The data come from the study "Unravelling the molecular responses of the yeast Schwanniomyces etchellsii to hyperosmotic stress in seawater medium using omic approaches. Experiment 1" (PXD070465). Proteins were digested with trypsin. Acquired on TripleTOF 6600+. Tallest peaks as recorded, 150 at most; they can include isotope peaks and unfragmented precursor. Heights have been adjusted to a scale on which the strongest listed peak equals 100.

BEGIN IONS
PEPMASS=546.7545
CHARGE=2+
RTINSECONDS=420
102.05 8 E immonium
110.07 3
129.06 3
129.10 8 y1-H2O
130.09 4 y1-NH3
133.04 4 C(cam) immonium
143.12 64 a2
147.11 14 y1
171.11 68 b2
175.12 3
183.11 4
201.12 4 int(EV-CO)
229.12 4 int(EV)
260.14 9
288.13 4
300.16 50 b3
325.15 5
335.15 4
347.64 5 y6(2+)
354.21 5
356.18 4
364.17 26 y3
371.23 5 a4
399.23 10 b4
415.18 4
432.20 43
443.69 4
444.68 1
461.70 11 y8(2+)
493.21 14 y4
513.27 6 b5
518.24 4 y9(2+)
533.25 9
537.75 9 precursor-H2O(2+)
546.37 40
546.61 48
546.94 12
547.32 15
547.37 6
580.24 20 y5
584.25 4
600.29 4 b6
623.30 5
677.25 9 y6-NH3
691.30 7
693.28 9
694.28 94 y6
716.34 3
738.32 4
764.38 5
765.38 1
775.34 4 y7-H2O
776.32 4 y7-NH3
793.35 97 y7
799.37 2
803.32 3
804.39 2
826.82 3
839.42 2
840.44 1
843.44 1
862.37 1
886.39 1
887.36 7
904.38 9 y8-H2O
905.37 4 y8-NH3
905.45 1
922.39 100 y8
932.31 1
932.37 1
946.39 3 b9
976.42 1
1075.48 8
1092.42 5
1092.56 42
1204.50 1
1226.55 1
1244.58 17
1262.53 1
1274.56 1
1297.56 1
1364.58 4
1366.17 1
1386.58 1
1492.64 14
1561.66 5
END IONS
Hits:
1. GLEVNSEGC[+57.0215]K, probability 0.99
Modifications: carbamidomethylation on C9; Monoisotopic mass: 1091.4917 Da; Precursor error: +2.5 ppm; Share of listed intensity explained: 63%; Neutral mass: 1091.494 Da
Another precursor seems to contribute: FAHFYKHESC[+57.0215]GQC[+57.0215]TPC[+57.0215]R (4+), giving 175.12 y1, 335.15 y2, 432.20 y3, 533.25 y4, 693.28 y5, 1364.58 b11, 1492.64 b12